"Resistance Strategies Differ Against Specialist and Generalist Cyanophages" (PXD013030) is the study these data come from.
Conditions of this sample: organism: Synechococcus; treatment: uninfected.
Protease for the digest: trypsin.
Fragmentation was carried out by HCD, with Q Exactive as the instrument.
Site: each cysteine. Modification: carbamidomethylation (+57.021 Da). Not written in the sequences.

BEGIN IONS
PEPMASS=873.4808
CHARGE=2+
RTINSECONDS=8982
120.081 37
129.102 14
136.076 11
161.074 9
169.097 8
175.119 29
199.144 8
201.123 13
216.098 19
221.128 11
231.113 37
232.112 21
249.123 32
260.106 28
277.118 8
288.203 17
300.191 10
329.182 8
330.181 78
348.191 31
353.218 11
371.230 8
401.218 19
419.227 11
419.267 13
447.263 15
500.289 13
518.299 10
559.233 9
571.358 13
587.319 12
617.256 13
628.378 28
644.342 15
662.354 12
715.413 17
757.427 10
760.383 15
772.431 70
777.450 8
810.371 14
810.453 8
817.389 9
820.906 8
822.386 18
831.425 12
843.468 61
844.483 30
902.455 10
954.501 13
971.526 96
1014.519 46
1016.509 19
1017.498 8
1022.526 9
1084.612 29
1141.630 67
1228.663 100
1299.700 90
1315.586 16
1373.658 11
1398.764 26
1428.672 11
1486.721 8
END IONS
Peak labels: 175.119 [y1], 288.203 [y2], 571.358 [y5], 628.378 [y6], 715.413 [y7], 772.431 [y8], 843.468 [y9], 971.526 [y10], 1084.612 [y11], 1141.630 [y12], 1228.663 [y13], 1299.700 [y14], 1398.764 [y15], 249.123 [b2], 348.191 [b3], 447.263 [b4], 518.299 [b5], 662.354 [b7], 954.501 [y10-NH3], 231.113 [b2-H2O], 330.181 [b3-H2O], 500.289 [b5-H2O], 587.319 [b6-H2O], 644.342 [b7-H2O], 757.427 [b8-H2O], 1014.519 [b11-NH3], 221.128 [a2], 419.267 [a4], 199.144 [internal VV], 201.123 [internal TV], 216.098 [internal ASG], 300.191 [internal TVV], 329.182 [internal ASGI], 371.230 [internal TVVA], 120.081 [immonium F]
Assignment: FTVVASGIQAGSGPSVIR
P(correct): 99%
Mods: none; Chemical formula: C77H128N22O24; Bond coverage: 14 of 17